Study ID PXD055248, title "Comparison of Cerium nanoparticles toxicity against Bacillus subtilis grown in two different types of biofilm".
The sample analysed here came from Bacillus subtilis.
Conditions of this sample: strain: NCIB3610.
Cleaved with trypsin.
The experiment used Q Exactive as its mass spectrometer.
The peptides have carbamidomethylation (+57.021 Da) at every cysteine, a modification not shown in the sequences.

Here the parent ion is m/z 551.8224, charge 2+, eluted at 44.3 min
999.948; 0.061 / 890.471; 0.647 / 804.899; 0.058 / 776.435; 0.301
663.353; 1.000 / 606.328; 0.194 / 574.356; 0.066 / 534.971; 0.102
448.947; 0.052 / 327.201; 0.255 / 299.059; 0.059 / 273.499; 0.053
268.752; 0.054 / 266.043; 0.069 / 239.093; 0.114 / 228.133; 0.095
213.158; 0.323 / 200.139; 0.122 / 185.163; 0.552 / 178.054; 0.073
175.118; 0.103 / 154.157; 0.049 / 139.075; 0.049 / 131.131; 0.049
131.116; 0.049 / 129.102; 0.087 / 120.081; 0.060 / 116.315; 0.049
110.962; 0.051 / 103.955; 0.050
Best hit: VLNLGGGFGIR (very high)
PTMs: none | Chemical formula: C50H83N15O13 | Calculated monoisotopic mass: 1101.6295 Da | Error: +0.7 ppm | Matched intensity: 75% | Measured neutral mass: 1101.630 Da | Order not shown by the fragments: V1-L2, G6-I10
What each peak is: 120.081 -> F immonium | 175.118 -> y(1) | 185.163 -> a(2) | 200.139 -> internal LN-CO | 213.158 -> b(2) | 228.133 -> internal LN | 327.201 -> b(3) | 606.328 -> y(6) | 663.353 -> y(7) | 776.435 -> y(8) | 890.471 -> y(9)